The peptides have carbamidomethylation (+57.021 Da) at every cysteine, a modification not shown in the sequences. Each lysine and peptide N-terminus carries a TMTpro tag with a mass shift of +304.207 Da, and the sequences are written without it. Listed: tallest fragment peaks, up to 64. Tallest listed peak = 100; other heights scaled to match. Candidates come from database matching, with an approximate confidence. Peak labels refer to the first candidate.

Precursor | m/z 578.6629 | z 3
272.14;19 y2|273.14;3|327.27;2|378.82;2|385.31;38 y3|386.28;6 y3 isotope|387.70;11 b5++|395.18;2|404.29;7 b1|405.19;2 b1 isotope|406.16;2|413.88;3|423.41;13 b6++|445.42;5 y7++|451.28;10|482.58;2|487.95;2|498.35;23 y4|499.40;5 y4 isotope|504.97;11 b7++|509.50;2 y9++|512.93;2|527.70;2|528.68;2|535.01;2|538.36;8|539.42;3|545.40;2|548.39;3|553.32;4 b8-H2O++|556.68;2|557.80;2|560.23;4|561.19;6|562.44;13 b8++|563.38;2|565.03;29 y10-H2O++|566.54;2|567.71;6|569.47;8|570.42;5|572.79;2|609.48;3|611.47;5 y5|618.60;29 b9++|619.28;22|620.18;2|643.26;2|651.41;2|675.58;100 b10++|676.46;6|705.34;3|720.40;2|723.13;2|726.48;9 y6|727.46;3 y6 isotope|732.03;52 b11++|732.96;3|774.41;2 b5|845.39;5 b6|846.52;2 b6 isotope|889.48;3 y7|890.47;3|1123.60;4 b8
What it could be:
1. VPSEGAYDIILPR, probability 0.99
PTMs: only the fixed ones | Chemical formula: C73[13C]7H129N17[15N]2O23 | Calculated monoisotopic mass: 1732.9684 Da | Precursor error: -0.9 ppm | Share of listed intensity explained: 74% | Backbone bonds with an ion: 9 of 12 | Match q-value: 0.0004 | From protein: G-protein coupled receptor family C group 5 member C (GPRC5C, Q9NQ84) | Protein's organism: Homo sapiens | Precursor neutral mass: 1732.967 Da | Order not fixed by the main ion series: P2-E4, P12-R13

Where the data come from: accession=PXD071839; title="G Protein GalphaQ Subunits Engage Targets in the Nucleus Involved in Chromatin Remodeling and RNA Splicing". Taxonomy: Homo sapiens. Sample conditions: strain: HEK293A; material: cells; extract: streptavidin pulldown of biotinylated proteins; multiplexed conditions: Galphaq(Q209L)-TurboID, Galphaq(wild type)-TurboID, TurboID-CaaX control. The protease used was trypsin. Peptides were fragmented with CID and the spectra were recorded on Orbitrap Fusion. Fragment tolerance: 0.5 m/z.